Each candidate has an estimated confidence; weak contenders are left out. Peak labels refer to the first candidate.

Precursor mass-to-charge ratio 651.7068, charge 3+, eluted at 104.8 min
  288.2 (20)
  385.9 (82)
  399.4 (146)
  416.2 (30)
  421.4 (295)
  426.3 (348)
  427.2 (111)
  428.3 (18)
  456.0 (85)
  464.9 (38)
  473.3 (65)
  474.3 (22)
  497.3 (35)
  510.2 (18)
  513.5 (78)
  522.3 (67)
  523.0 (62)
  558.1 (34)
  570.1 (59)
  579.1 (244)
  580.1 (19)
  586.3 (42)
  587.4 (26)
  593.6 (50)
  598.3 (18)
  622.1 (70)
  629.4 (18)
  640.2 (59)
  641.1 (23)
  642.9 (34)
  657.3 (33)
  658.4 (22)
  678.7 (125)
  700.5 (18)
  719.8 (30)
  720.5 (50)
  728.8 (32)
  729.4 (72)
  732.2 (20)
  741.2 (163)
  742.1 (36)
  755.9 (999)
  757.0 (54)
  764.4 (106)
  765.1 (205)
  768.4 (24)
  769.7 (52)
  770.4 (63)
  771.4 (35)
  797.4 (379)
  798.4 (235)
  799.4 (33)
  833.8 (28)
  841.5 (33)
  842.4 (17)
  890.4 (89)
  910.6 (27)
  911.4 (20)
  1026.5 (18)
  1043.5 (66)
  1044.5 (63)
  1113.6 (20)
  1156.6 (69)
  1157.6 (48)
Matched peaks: 288.2 y2+ +LR; 416.2 y3+ +Q; 473.3 y4+ +G; 797.4 y7+ +PNL; 399.4 y7++; 910.6 y8+ +L; 456.0 y8++; 657.3 b4+; 770.4 b5+ +L; 385.9 b5++; 841.5 b6+ +A; 421.4 b6++; 1043.5 b8+ +SD; 522.3 b8++; 1156.6 b9+ +L; 579.1 b9++; 741.2 b12++ +PNL; 890.4 b15++ +GQL; 474.3 y4+ isotope; 771.4 b5+ isotope; 798.4 y7+ isotope; 842.4 b6+ isotope; 1157.6 b9+ isotope
Proposed peptide: (+229.16)-NIEALASDLPNLGQLR (confident)
Modifications: a TMT 6/10/11-plex tag on the N-terminus; Formula: C82[13C]4H146N23[15N]O27; Theoretical neutral mass: 1952.0894 Da; Precursor error: +4.7 ppm; Backbone bonds with an ion: 9 of 15; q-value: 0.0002; From protein: Stabilin-1 (Stab1, Q8R4Y4); Protein's organism: Mus musculus

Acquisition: Source species: Mus musculus. Digestion: trypsin. Run on LTQ Orbitrap Velos, fragmented with CID. Fragments were measured at unit resolution, so match them within 0.5 m/z.